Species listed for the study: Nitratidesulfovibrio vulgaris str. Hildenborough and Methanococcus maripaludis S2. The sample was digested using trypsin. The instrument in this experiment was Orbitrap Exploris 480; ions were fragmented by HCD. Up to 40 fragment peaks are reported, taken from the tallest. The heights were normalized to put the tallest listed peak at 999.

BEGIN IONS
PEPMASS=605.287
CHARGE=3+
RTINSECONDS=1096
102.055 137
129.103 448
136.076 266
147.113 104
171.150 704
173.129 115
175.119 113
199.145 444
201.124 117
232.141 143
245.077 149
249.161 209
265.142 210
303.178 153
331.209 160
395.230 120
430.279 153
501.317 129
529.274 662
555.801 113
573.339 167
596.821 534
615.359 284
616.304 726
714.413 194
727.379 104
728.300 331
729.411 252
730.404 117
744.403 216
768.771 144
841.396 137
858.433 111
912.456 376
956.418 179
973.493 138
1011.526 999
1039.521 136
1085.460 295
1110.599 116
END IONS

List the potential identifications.
#1 LHSM[+15.9949]GADIDELSPEQR | almost certain, 99%

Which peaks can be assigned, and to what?
102.055 -> imm E; 175.119 -> y_1; 265.142 -> y_4^2; 303.178 -> y_2; 529.274 -> y_4; 616.304 -> y_5; 728.300 -> b_7; 841.396 -> b_8; 858.433 -> y_7; 956.418 -> b_9; 1085.460 -> b_10

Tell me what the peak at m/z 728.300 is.
The peak at m/z 728.300 comes from b_7, that is, the first 7 residues (LHSMGAD), charge 1+.